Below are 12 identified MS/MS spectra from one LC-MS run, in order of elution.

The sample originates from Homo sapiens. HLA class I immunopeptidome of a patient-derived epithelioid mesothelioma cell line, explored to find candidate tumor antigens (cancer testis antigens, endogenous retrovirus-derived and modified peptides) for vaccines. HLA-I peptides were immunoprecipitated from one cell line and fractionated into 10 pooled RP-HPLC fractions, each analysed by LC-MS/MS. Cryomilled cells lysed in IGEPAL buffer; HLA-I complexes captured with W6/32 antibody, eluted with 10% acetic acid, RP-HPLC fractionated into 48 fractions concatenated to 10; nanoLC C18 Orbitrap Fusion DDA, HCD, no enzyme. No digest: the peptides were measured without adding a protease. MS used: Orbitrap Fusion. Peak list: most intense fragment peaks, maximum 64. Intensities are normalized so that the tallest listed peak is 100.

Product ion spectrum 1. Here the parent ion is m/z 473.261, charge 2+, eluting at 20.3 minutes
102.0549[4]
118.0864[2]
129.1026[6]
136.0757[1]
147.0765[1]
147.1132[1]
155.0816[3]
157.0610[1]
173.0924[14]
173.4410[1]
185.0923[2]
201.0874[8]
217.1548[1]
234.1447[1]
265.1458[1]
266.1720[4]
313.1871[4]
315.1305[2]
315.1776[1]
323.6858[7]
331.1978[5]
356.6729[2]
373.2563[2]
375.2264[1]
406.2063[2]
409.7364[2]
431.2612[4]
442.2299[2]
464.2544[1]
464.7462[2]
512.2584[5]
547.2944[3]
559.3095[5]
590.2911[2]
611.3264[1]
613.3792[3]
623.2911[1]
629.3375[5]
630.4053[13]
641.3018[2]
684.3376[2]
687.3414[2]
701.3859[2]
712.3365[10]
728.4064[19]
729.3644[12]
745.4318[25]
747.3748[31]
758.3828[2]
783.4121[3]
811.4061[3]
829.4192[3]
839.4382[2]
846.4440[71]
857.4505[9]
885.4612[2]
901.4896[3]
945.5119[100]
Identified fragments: 118.09 [y1], 217.15 [y2], 373.26 [y3], 630.41 [y5], 745.43 [y6], 201.09 [b2], 729.36 [b6], 613.38 [y5-NH3], 728.41 [y6-NH3], 857.45 [y7-NH3], 712.34 [b6-NH3], 356.67 [b6-NH3²⁺], 811.41 [b7-NH3], 406.21 [b7-NH3²⁺], 173.09 [a2], 464.25 [prec-H2O²⁺], 464.75 [prec-NH3²⁺], 945.51 [prec], 102.05 [imm. E]
Suggested sequence: AEDRTRVV
P(correct): 99%
Modifications: none | Molecular formula: C38H68N14O14 | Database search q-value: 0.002 | Protein's organism: Homo sapiens

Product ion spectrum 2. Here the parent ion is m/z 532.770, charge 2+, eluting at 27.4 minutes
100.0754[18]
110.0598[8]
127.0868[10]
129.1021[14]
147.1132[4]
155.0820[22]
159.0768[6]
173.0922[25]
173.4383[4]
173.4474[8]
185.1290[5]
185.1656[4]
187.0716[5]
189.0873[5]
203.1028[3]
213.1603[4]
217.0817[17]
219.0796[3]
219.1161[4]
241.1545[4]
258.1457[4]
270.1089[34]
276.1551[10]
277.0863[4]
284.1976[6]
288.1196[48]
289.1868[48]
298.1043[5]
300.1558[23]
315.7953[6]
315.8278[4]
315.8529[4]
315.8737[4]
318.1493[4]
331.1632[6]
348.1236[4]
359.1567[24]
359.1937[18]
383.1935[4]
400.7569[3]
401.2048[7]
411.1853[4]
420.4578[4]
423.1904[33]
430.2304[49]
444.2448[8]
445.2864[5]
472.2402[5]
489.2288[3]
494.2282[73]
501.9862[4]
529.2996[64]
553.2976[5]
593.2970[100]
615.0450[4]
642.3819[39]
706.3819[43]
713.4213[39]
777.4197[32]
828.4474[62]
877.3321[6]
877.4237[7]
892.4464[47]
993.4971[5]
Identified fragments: 147.11 [y1], 276.16 [y2], 423.19 [y3], 494.23 [y4], 593.30 [y5], 706.38 [y6], 777.42 [y7], 892.45 [y8], 993.50 [y9], 173.09 [b2], 288.12 [b3], 359.16 [b4], 472.24 [b5], 129.10 [y1-H2O], 258.15 [y2-H2O], 359.19 [y3-CH4SO], 430.23 [y4-CH4SO], 529.30 [y5-CH4SO], 642.38 [y6-CH4SO], 713.42 [y7-CH4SO], 828.45 [y8-CH4SO], 155.08 [b2-H2O], 270.11 [b3-H2O], 553.30 [b6-H2O], 331.16 [a4], 444.24 [a5], 159.08 [internal DA-CO], 185.13 [internal AL], 185.17 [internal LV-CO], 187.07 [internal DA], 189.09 [internal TD-CO], 213.16 [internal LV], 217.08 [internal TD], 219.08 [internal AM[Oxidation]], 277.09 [internal M[Oxidation]E], 284.20 [internal ALV], 300.16 [internal DAL], 318.15 [internal VAM[Oxidation]], 348.12 [internal AM[Oxidation]E], 401.20 [internal TDAL]
Suggested sequence: ATDALVAM[Oxidation]EK
P(correct): 99%
Modifications: oxidation on M8 | Molecular formula: C44H77N11O17S | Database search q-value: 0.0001 | Protein's organism: Homo sapiens

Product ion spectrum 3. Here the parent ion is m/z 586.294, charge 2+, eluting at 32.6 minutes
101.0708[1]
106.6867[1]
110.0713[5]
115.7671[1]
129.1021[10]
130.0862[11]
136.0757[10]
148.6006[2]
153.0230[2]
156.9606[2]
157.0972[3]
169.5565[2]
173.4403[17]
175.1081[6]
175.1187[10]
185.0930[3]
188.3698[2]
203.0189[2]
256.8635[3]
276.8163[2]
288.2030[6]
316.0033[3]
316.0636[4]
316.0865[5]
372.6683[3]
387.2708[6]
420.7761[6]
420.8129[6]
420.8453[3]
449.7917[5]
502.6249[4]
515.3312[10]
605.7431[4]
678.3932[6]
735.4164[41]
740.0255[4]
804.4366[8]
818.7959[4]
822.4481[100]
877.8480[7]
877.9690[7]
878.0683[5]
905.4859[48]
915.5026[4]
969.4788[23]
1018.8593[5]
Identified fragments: 175.12 [y1], 288.20 [y2], 387.27 [y3], 515.33 [y4], 678.39 [y5], 735.42 [y6], 822.45 [y7], 969.48 [y8], 804.44 [y7-H2O], 905.49 [y8-CH4SO], 185.09 [b2-H2O], 175.11 [a2], 101.07 [imm. Q], 136.08 [imm. Y]
Suggested sequence: TTM[Oxidation]SGYQVLR
P(correct): 99%
Modifications: oxidation on M3 | Molecular formula: C49H82N14O17S | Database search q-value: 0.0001 | Protein's organism: Homo sapiens

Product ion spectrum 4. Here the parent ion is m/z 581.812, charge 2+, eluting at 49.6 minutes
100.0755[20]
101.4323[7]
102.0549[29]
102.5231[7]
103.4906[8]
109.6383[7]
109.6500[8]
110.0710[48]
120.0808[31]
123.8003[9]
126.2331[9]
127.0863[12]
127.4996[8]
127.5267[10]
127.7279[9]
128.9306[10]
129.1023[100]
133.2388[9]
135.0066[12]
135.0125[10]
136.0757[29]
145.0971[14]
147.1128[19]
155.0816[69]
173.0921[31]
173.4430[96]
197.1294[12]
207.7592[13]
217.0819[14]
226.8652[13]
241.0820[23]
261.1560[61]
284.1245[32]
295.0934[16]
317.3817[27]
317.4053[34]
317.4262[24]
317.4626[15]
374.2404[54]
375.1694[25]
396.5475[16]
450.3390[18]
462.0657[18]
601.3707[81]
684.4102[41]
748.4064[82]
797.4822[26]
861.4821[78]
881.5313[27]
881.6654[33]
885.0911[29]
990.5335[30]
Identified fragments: 147.11 [y1], 261.16 [y2], 374.24 [y3], 601.37 [y5], 748.41 [y6], 861.48 [y7], 990.53 [y8], 173.09 [b2], 129.10 [y1-H2O], 155.08 [b2-H2O], 284.12 [b3-H2O], 145.10 [a2], 375.17 [internal LM[Oxidation]N], 102.05 [imm. E]
Suggested sequence: ATELM[Oxidation]NILNK
P(correct): 99%
Modifications: oxidation on M5 | Molecular formula: C49H87N13O17S | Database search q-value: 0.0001 | Protein's organism: Homo sapiens

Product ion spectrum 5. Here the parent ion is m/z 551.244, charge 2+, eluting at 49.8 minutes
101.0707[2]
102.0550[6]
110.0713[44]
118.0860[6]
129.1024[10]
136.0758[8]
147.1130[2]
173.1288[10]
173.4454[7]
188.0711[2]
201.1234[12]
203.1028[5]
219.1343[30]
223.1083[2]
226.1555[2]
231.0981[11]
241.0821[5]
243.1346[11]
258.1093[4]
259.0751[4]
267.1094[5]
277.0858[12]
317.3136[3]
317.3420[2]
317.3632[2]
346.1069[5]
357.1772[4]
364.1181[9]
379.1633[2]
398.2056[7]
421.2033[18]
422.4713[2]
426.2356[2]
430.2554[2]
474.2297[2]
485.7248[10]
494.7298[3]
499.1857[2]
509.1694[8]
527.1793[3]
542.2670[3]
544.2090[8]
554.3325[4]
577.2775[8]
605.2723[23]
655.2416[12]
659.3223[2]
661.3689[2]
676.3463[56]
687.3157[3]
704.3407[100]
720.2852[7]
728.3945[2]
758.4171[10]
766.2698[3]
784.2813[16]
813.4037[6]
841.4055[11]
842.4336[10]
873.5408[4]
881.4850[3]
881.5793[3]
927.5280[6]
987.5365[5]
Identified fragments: 118.09 [y1], 219.13 [y2], 277.09 [b2], 364.12 [b3], 527.18 [b4], 655.24 [b5], 784.28 [b6], 201.12 [y2-H2O], 259.08 [b2-H2O], 346.11 [b3-H2O], 509.17 [b4-H2O], 720.29 [b6-CH4SO], 766.27 [b6-H2O], 499.19 [a4], 357.18 [internal QEV], 379.16 [internal SYQ], 101.07 [imm. Q], 102.06 [imm. E], 136.08 [imm. Y]
Suggested sequence: M[Oxidation]ESYQEVTV
P(correct): 99%
Modifications: oxidation on M1 | Molecular formula: C46H72N10O19S | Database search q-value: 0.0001 | Protein's organism: Homo sapiens

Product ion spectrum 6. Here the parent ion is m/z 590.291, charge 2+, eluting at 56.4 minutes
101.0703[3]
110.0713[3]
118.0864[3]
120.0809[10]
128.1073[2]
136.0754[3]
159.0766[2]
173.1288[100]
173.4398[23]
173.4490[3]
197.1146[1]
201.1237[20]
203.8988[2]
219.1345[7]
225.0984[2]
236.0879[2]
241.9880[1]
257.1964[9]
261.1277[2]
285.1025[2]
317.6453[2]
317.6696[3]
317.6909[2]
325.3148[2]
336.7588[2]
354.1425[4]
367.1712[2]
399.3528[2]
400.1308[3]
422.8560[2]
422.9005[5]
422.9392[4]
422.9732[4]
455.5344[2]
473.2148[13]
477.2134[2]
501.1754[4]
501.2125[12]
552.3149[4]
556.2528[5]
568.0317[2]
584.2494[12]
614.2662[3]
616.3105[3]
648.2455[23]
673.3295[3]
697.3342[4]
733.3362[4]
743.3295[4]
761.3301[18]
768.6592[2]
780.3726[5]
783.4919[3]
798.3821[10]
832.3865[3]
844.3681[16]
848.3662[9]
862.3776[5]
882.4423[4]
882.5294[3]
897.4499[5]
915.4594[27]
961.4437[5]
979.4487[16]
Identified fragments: 118.09 [y1], 219.13 [y2], 616.31 [y5], 832.39 [y7], 979.45 [y8], 201.12 [b2], 848.37 [b7], 961.44 [b8], 552.31 [y5-CH4SO], 915.46 [y8-CH4SO], 897.45 [b8-CH4SO], 173.13 [a2], 354.14 [internal TDH], 400.13 [internal DHM[Oxidation]], 501.18 [internal TDHM[Oxidation]], 501.21 [internal FTDH], 110.07 [imm. H], 120.08 [imm. F]
Suggested sequence: TVFTDHM[Oxidation]LTV
P(correct): 99%
Modifications: oxidation on M7 | Molecular formula: C52H82N12O17S | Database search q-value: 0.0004 | Protein's organism: Homo sapiens

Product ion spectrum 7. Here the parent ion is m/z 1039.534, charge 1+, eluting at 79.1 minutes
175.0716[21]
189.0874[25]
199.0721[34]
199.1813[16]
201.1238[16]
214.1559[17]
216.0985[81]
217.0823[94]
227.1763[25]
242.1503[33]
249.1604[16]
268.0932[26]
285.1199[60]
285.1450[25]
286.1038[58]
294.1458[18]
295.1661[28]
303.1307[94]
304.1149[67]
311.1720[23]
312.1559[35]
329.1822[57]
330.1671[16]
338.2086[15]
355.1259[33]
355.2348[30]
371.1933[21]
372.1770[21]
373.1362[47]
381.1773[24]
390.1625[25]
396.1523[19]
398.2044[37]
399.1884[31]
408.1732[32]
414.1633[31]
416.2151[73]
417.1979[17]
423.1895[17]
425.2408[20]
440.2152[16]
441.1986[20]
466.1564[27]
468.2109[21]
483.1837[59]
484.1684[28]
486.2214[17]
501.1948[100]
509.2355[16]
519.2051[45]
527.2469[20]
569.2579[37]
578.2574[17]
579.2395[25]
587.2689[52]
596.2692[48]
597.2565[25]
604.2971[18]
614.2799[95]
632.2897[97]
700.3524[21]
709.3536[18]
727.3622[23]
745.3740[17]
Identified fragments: 295.17 [y2], 217.08 [b2], 304.11 [b3], 519.21 [b5], 632.29 [b6], 745.37 [b7], 373.14 [b4-H2O], 501.19 [b5-H2O], 614.28 [b6-H2O], 727.36 [b7-H2O], 189.09 [a2], 604.30 [a6], 285.12 [internal SSQ-H2O], 303.13 [internal SSQ], 311.17 [internal SQL-H2O], 329.18 [internal SQL], 355.23 [internal QLL], 416.22 [internal SSQL]
Suggested sequence: SESSQLLYL
P(correct): 99%
Modifications: none | Molecular formula: C46H74N10O17 | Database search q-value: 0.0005 | Protein's organism: Homo sapiens

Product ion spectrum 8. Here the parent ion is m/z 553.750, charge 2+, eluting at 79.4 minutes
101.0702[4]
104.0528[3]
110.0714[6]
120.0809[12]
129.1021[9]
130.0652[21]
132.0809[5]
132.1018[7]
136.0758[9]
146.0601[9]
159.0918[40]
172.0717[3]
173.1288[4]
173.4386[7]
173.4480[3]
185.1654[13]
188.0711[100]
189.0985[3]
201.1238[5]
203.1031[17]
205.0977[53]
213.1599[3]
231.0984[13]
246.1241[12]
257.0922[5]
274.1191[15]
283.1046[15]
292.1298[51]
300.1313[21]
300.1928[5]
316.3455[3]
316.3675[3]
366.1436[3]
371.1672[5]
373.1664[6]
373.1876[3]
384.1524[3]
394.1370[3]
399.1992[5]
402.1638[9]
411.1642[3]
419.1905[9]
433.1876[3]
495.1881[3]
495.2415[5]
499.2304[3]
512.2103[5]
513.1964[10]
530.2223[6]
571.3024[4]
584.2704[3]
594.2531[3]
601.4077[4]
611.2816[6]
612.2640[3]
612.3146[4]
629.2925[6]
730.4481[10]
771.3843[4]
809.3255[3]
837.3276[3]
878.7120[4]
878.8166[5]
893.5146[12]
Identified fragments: 205.10 [y1], 292.13 [y2], 231.10 [b2], 402.16 [b4], 530.22 [b5], 629.29 [b6], 274.12 [y2-H2O], 384.15 [b4-H2O], 512.21 [b5-H2O], 513.20 [b5-NH3], 611.28 [b6-H2O], 612.26 [b6-NH3], 203.10 [a2], 300.13 [internal NGQ], 373.19 [internal VWS], 399.20 [internal NGQV], 101.07 [imm. Q], 159.09 [imm. W]
Suggested sequence: TENGQVWSW
P(correct): 99%
Modifications: none | Molecular formula: C50H67N13O16 | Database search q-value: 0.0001 | Protein's organism: Homo sapiens

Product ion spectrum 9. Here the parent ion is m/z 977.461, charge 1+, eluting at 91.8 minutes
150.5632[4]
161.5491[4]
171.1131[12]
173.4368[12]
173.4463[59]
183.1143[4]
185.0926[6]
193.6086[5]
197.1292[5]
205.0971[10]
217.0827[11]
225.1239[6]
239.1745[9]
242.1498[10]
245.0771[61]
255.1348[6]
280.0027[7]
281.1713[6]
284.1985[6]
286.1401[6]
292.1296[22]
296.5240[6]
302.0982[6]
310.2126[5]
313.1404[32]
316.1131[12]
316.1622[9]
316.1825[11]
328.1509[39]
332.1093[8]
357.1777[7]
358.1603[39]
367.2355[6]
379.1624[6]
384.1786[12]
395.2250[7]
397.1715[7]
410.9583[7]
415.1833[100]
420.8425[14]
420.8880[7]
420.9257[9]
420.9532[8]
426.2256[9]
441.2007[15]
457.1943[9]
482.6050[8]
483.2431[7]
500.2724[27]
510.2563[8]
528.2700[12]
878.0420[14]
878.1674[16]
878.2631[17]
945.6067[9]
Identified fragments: 205.10 [y1], 292.13 [y2], 379.16 [y3], 245.08 [b2], 358.16 [b3], 415.18 [b4], 528.27 [b5], 397.17 [b4-H2O], 510.26 [b5-H2O], 217.08 [a2], 500.27 [a5], 242.15 [internal GLA], 284.20 [internal LGL]
Suggested sequence: DELGLASSW
P(correct): 99%
Modifications: none | Molecular formula: C43H64N10O16 | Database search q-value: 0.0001 | Protein's organism: Homo sapiens

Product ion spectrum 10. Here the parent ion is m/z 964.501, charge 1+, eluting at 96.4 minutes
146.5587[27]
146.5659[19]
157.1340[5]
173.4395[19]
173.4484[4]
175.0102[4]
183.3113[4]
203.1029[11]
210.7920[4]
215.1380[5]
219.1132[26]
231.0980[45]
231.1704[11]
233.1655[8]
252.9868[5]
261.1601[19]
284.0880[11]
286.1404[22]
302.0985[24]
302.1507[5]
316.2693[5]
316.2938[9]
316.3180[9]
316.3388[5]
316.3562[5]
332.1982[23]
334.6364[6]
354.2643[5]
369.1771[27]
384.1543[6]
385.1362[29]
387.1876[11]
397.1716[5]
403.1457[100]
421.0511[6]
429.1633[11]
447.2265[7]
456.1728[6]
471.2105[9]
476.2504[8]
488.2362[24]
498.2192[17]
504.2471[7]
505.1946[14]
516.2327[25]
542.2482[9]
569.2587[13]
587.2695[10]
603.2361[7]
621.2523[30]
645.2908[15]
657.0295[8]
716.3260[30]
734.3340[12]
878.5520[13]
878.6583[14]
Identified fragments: 231.17 [y2], 231.10 [b2], 403.15 [b4], 516.23 [b5], 734.33 [b7], 385.14 [b4-H2O], 498.22 [b5-H2O], 645.29 [b6-H2O], 716.33 [b7-H2O], 203.10 [a2], 488.24 [a5], 284.09 [internal EGD-H2O], 286.14 [internal GDI], 302.10 [internal EGD], 332.20 [internal IFA], 447.23 [internal DIFA]
Suggested sequence: TEGDIFAIV
P(correct): 98%
Modifications: none | Molecular formula: C44H69N9O15 | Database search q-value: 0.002 | Protein's organism: Homo sapiens

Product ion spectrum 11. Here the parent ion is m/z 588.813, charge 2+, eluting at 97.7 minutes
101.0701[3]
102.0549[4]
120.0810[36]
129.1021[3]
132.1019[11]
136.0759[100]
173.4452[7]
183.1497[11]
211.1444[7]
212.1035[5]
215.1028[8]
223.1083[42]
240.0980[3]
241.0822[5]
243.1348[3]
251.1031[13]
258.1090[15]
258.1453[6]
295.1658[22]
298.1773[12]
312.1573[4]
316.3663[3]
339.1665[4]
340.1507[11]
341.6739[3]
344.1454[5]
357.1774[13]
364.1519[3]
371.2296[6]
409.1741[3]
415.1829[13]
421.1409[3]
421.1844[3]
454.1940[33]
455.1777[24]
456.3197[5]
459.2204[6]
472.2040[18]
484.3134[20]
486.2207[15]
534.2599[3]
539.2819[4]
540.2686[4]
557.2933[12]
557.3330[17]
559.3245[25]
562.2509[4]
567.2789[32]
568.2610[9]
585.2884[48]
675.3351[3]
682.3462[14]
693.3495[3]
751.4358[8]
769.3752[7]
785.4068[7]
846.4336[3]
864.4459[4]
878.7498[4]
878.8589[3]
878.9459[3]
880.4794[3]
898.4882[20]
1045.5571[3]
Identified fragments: 132.10 [y1], 295.17 [y2], 258.11 [b2], 357.18 [b3], 472.20 [b4], 585.29 [b5], 682.35 [b6], 240.10 [b2-H2O], 241.08 [b2-NH3], 339.17 [b3-H2O], 340.15 [b3-NH3], 454.19 [b4-H2O], 455.18 [b4-NH3], 567.28 [b5-H2O], 568.26 [b5-NH3], 864.45 [b8-H2O], 101.07 [a1], 557.29 [a5], 183.15 [internal LP-CO], 211.14 [internal LP], 215.10 [internal VD], 223.11 [internal SY-CO], 251.10 [internal SY], 298.18 [internal PIS], 344.15 [internal EVD], 102.05 [imm. E], 136.08 [imm. Y]
Suggested sequence: QEVDLPISYL
P(correct): 99%
Modifications: none | Molecular formula: C54H85N11O18 | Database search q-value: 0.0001 | Protein's organism: Homo sapiens
Probably mixed in: KEIIPTSEFI, charge 2, m/z 588.83; its peaks: 258.15 [b2], 371.23 [b3], 484.31 [b4], 693.35 [y6], 898.49 [b8], 1045.56 [b9]

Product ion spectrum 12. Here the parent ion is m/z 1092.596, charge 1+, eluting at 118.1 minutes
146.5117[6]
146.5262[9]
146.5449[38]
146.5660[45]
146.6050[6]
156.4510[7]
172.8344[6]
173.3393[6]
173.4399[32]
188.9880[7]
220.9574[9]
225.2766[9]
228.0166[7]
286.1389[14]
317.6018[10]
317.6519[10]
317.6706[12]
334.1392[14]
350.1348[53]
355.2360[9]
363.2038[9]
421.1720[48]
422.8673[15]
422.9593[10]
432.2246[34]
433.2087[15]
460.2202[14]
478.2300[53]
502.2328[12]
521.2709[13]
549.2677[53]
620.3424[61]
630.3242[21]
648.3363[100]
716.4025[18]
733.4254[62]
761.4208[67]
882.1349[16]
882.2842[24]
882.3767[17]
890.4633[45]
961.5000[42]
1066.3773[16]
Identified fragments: 363.20 [b3], 478.23 [b4], 549.27 [b5], 648.34 [b6], 761.42 [b7], 890.46 [b8], 961.50 [b9], 630.32 [b6-H2O], 521.27 [a5], 620.34 [a6], 733.43 [a7], 286.14 [internal DAV], 334.14 [internal FDA], 350.13 [internal SFD], 421.17 [internal SFDA], 433.21 [internal FDAV]
Suggested sequence: KSFDAVLEAL
P(correct): 99%
Modifications: none | Molecular formula: C50H81N11O16 | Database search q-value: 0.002 | Protein's organism: Homo sapiens